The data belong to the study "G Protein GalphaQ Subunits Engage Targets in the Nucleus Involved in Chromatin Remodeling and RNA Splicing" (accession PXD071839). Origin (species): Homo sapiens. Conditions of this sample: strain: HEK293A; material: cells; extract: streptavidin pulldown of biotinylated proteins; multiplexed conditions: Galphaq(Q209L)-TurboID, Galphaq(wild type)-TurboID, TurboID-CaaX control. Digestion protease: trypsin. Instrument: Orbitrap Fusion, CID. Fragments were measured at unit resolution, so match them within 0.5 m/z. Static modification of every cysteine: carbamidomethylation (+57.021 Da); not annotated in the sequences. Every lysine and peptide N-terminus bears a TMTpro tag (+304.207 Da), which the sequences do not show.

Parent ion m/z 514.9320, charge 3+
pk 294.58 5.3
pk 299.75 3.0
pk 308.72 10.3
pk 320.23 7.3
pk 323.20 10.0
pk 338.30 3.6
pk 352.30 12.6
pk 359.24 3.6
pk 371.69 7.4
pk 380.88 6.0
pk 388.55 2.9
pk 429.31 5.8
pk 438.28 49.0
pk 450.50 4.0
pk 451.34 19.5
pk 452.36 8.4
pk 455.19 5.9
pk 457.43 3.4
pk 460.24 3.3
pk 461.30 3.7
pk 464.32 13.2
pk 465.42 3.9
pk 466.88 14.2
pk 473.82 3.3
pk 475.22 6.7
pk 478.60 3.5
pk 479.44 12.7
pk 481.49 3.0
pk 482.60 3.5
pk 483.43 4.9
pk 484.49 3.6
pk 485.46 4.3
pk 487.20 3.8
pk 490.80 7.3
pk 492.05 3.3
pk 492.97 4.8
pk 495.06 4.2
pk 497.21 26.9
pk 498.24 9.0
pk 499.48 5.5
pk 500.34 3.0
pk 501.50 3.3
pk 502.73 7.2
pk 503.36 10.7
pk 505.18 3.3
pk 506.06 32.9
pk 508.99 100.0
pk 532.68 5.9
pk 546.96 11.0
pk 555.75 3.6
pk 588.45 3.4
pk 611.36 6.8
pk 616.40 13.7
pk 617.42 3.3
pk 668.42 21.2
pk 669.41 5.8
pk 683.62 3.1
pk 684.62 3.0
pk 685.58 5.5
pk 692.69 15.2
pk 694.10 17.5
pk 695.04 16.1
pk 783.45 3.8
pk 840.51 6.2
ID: SSHSGN(+0.98)GCK 99%
Formula: C50[13C]14H105N15[15N]4O22S; Share of listed intensity explained: 49%; Cleavages seen: 7 of 8
Labelled peaks:
451.34 → y1 +K
611.36 → y2 +C
668.42 → y3 +G
783.45 → y4 +N(+0.98)
840.51 → y5 +G
464.32 → y6++ +S
479.44 → b2 +SS
616.40 → b3 +H
308.72 → b3++
352.30 → b4++ +S
438.28 → b6++ +GN(+0.98)
466.88 → b7++ +G
546.96 → b8++ +C
461.30 → b2-H2O
508.99 → parent-H2O+++
617.42 → b3 isotope
669.41 → y3 isotope